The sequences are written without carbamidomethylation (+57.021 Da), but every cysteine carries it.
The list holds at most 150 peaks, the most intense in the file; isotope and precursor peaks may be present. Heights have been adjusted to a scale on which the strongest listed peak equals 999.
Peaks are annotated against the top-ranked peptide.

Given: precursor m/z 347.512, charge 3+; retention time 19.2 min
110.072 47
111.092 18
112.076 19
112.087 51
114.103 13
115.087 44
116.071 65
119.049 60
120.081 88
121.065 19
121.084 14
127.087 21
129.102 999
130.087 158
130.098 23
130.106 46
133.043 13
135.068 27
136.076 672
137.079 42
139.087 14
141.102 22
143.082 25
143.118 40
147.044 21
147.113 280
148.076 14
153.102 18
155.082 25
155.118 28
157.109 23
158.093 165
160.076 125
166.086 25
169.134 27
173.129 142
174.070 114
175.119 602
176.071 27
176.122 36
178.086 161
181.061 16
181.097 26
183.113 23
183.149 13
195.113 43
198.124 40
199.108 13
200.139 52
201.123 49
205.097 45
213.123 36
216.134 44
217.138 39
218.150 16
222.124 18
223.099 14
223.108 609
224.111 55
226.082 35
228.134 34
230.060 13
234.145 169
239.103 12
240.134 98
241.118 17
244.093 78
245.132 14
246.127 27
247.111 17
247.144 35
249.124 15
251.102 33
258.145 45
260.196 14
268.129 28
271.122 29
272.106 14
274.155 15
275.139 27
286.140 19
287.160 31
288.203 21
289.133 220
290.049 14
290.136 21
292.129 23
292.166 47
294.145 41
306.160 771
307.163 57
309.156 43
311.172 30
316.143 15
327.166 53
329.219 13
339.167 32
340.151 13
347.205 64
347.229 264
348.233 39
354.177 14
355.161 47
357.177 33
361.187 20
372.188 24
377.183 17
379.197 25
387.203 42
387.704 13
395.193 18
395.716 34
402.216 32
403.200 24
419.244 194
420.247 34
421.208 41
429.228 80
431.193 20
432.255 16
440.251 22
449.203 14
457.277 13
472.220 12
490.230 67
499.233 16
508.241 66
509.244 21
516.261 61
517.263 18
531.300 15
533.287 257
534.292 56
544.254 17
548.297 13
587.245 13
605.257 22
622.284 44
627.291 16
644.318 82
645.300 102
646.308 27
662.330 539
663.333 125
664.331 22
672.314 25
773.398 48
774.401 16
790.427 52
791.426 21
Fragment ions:
  175.119 y1 +R
  306.160 y2 +M
  419.244 y3 +I
  533.287 y4 +N
  662.330 y5 +E
  790.427 y6 +K
  395.716 y6++
  251.102 b2 +SY
  379.197 b3 +K
  508.241 b4 +E
  622.284 b5 +N
  157.109 y1-H2O
  158.093 y1-NH3
  289.133 y2-NH3
  402.216 y3-NH3
  516.261 y4-NH3
  644.318 y5-H2O
  645.300 y5-NH3
  773.398 y6-NH3
  387.203 y6-NH3++
  361.187 b3-H2O
  181.097 b3-H2O++
  490.230 b4-H2O
  605.257 b5-NH3
  223.108 a2
  200.139 NI-CO internal
  217.138 IM-CO internal
  226.082 EN-H2O internal
  228.134 NI internal
  240.134 KE-H2O internal
  244.093 EN internal
  245.132 IM internal
  258.145 KE internal
  292.166 YK internal
  339.167 ENI-H2O internal
  354.177 KEN-H2O internal
  357.177 ENI internal
  372.188 KEN internal
  403.200 YKE-H2O internal
  421.208 YKE internal
  112.087 imm. R-NH3
  136.076 imm. Y
  137.079 imm. Y M+1
  176.122 y1 M+1
  224.111 a2 M+1
  290.136 y2-NH3 M+1
  307.163 y2 M+1
  387.704 y6-NH3++ M+1
  420.247 y3 M+1
  509.244 b4 M+1
  517.263 y4-NH3 M+1
  534.292 y4 M+1
  646.308 y5-NH3 M+1
  663.333 y5 M+1
  664.331 y5 M+2
  774.401 y6-NH3 M+1
  791.426 y6 M+1
Peptide candidates:
  SYKENIMR | very high
PTMs: none | Calculated monoisotopic mass: 1039.5121 Da | Matched intensity: 57% | Neutral mass: 1039.514 Da | Residues the ladder does not order: S1-Y2

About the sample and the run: The material is from Mus musculus. Recorded for this sample: strain: C57BL/6J; material: isolated lung alveolar type 2 cells; genotype: Sftpc I73T knock-in with Emc3 deletion in AT2 cells (I73T/CreERT;Emc3 flox/flox). The sample was digested using trypsin. Instrument: Q Exactive HF (fragmentation by HCD).